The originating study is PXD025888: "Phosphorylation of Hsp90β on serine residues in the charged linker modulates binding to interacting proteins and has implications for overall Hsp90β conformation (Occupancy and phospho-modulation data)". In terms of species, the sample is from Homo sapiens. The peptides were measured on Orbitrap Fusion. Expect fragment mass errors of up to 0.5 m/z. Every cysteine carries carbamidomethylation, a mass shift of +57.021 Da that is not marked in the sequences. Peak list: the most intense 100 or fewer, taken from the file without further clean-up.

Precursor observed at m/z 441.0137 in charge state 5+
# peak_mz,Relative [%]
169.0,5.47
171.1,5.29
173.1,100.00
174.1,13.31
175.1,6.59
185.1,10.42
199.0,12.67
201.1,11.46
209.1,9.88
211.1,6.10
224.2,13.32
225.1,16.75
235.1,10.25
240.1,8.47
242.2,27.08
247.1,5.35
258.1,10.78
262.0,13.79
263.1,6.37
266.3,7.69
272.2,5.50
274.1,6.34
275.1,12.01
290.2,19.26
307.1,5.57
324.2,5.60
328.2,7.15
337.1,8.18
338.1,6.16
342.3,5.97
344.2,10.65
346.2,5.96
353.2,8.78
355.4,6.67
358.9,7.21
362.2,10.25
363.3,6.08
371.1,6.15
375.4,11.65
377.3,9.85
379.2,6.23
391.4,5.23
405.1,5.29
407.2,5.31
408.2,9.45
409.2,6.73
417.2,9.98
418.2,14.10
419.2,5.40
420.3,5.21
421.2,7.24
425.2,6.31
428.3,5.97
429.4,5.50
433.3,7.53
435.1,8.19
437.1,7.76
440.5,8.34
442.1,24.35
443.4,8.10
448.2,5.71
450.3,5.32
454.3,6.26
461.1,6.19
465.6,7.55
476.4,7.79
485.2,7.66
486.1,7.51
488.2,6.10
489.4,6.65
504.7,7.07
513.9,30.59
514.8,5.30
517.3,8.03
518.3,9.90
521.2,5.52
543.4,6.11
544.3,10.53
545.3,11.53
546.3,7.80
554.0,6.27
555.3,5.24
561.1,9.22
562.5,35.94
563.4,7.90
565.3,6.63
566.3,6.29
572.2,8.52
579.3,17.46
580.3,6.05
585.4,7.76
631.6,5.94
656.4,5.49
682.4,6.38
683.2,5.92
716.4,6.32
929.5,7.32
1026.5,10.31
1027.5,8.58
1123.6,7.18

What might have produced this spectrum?
  SLCEQVSHHPPAAAHHAESK[+8.0142]: 99%

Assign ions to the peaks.
* 173.1 = a(2)
* 562.5 = y(11) 2+
* 513.9 = y(10) 2+
* 242.2 = y(2)
* 290.2 = y(5) 2+
* 579.3 = y(5)
* 225.1 = y(2)-NH3
* 224.2 = y(2)-H2O
* 375.4 = y(11) 3+
* 201.1 = b(2)
* 1026.5 = y(10)
* 353.2 = y(3)-H2O
* 1027.5 = y(10) M+1
* 929.5 = y(9)
* 1123.6 = y(11)
* 716.4 = y(6)
* 580.3 = y(5) M+1

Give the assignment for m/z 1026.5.
The ion observed at m/z 1026.5 is y(10). It represents the last 10 residues (PAAAHHAESK), charge 1+.

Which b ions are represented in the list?
b2.